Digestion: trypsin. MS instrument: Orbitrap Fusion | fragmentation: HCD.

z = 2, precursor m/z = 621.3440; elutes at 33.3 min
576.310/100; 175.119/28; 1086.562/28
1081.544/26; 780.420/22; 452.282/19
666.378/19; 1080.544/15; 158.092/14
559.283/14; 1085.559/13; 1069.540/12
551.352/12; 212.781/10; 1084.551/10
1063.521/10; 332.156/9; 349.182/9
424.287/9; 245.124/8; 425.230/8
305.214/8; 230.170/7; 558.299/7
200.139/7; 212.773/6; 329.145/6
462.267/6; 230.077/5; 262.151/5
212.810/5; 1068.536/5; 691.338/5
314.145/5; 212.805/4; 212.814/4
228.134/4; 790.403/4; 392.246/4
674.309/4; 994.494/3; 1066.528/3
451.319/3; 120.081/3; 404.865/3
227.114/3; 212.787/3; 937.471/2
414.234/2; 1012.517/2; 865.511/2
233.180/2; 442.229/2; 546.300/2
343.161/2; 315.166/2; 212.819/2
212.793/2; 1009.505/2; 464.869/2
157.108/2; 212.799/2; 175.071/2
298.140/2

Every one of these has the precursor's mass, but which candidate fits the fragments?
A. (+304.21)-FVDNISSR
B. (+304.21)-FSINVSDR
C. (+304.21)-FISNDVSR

A = (+304.21)-FVDNISSR. Totals of matched b and y ions: 11 for A, 4 for B and 4 for C.

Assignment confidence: 99%
Fragment annotation:
175.119  y1
262.151  y2
349.182  y3
462.267  y4
576.310  y5
691.338  y6
790.403  y7
452.282  b1
551.352  b2
666.378  b3
780.420  b4
157.108  y1-H2O
158.092  y1-NH3
245.124  y2-NH3
332.156  y3-NH3
558.299  y5-H2O
559.283  y5-NH3
674.309  y6-NH3
424.287  a1
175.071  int(SS)
200.139  int(NI-CO)
228.134  int(NI)
230.077  int(DN)
315.166  int(NIS)
329.145  int(VDN)
343.161  int(DNI)
442.229  int(VDNI)
120.081  imm(F)
305.214  whole tag